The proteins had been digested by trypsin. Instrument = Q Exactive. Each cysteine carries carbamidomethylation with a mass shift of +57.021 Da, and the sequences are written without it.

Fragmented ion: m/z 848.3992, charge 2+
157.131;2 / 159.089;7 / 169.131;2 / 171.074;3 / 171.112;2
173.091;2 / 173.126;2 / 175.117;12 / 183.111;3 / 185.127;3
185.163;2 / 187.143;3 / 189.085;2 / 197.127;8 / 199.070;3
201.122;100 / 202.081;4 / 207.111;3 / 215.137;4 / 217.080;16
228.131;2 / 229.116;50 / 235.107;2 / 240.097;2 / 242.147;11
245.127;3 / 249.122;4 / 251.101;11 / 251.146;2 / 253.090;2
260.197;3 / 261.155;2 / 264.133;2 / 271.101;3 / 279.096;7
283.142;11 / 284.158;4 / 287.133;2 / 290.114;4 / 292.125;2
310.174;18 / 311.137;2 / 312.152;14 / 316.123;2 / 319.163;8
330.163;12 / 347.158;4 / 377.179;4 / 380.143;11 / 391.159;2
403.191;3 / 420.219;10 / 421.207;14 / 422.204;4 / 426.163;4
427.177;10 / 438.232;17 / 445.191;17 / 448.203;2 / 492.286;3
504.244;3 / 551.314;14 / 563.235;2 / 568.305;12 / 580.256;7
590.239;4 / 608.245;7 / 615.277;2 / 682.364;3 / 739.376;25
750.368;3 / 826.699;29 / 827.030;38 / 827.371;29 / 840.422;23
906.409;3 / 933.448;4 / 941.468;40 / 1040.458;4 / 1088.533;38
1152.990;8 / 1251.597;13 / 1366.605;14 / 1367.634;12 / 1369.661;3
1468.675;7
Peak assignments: y2 at 310.174, y3 at 438.232, y4 at 551.314, y6 at 739.376, y7 at 840.422, y8 at 941.468, y9 at 1088.533, y10 at 1251.597, b3 at 330.163, b4 at 445.191, b5 at 608.245, y3-H2O at 420.219, y3-NH3 at 421.207, b3-H2O at 312.152, b4-H2O at 427.177, b5-H2O at 590.239, a2 at 215.137, a5 at 580.256, int. TGM at 290.114, int. TTGM at 391.159, int. DYF at 426.163
Potential peptides:
1) ELSDYFTTGMLQYK (likely, 80%)
2) ESLDYFTTGMLQYK (long shot, 15%)
Precursor neutral mass: 1694.784 Da